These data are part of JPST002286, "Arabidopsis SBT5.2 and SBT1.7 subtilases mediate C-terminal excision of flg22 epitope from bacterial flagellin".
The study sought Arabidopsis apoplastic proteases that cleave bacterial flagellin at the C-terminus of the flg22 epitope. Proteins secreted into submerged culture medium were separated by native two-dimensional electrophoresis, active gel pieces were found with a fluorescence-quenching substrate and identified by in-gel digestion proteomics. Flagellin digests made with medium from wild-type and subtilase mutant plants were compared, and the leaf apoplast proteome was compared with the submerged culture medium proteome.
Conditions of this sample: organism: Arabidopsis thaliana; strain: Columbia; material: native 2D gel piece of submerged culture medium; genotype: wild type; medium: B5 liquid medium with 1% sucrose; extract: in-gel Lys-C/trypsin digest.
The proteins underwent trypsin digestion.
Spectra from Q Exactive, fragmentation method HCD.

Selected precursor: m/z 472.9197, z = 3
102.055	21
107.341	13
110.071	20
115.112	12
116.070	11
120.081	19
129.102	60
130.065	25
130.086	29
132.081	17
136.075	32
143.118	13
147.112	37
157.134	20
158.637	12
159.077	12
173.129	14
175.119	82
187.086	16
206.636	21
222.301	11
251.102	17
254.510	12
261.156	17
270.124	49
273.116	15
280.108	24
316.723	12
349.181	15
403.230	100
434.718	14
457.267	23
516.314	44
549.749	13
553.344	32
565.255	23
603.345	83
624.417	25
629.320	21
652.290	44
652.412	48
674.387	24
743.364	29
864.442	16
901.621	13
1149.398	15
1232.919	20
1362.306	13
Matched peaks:
ion	m/z
y(1) +R	175.119
y(3) +LD	403.230
y(4) +I	516.314
y(5) +S	603.345
y(6) +A	674.387
b(7)	629.320
b(8) +N	743.364
y(2)-NH3	273.116
Best hit: KIDGAGSNASILDR
Estimated probability: 0.90
Mods: none
Molecular formula: C58H101N19O22
Monoisotopic mass: 1415.7369 Da
Precursor error: +0.3 ppm
Observed mass: 1415.737 Da
Probably mixed in: VRSPIVISSESSR (3+, m/z 472.93): y(3) 349.181, b(5) 553.344, y(5) 565.255, y(6) 652.290, b(6) 652.412, y(8) 864.442